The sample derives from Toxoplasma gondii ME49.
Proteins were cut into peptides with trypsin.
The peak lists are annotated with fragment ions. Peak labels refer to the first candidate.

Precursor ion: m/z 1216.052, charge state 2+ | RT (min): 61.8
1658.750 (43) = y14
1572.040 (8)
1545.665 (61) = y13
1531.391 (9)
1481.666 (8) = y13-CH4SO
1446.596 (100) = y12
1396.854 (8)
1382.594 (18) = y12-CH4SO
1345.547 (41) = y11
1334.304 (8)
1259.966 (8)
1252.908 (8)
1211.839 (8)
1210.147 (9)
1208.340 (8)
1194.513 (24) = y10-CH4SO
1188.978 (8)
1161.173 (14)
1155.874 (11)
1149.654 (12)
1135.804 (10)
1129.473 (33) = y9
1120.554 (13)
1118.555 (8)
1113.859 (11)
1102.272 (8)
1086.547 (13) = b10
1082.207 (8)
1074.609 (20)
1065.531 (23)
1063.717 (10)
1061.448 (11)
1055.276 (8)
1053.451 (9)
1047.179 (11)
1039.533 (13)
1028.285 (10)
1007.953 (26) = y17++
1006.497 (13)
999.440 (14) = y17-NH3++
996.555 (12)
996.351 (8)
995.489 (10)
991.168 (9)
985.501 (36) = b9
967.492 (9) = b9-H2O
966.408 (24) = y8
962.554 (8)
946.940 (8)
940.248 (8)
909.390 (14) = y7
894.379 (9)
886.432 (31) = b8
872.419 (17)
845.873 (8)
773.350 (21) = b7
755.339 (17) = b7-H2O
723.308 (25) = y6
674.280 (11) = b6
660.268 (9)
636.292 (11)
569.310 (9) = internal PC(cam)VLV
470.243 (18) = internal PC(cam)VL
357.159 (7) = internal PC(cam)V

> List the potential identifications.
- ITDSPC(cam)VLVTSEYGWSANM(ox)ER (firm)

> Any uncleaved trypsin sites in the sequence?
It has none.

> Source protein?
Heat shock protein HSP90 (HSP90, A0A125YVB7), residues 569 to 589.